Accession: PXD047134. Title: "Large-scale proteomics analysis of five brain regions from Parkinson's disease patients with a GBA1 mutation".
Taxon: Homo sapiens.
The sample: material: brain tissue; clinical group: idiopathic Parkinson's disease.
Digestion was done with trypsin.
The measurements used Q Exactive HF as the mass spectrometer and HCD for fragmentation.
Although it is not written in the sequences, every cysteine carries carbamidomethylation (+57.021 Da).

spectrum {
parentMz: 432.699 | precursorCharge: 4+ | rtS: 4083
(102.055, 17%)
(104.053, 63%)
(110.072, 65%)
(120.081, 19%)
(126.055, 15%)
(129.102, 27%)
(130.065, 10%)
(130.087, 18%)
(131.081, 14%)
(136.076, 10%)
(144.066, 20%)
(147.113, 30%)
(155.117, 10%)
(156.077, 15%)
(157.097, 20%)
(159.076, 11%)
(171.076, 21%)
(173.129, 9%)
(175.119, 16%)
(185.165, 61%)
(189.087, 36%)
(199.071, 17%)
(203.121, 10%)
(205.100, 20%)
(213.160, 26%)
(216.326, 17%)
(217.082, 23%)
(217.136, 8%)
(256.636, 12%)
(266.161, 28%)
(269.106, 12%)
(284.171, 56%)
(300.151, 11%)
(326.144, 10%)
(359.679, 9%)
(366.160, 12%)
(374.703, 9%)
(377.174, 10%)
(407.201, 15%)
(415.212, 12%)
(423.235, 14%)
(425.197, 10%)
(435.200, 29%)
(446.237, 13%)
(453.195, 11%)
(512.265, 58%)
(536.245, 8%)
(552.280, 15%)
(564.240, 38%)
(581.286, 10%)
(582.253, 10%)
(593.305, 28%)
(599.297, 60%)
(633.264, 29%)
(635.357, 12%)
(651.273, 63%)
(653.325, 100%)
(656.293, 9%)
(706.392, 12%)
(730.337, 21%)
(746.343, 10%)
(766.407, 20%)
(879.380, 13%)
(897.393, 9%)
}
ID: ESVHESIDTMSPMHK
Posterior probability: 0.99
Runners-up: -
Modifications: none; Elemental formula: C71H114N20O26S2; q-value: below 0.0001; Organism: Homo sapiens; Order taken from the database: E1-S2, V3-E5, S6-D8
Fragment assignments:
102.055	a1
104.053	imm. M
110.072	imm. H
129.102	y1-H2O
130.087	y1-NH3
147.113	y1
189.087	a2
199.071	b2-H2O
217.082	b2
256.636	y4 2+
266.161	y2-H2O
269.106	internal MH
284.171	y2
300.151	y5 2+
366.160	internal PMH
415.212	y3
435.200	b4-H2O
453.195	internal SPMH
512.265	y4
564.240	b5-H2O
581.286	y5-H2O
582.253	b5
599.297	y5
651.273	b6-H2O
730.337	y6
879.380	b8-H2O
897.393	b8
Likely interfering peptide: VLTEFTR [z=2] - y1 175.119, b2 213.160, y3 423.235, y4 552.280, y5 653.325, y6 766.407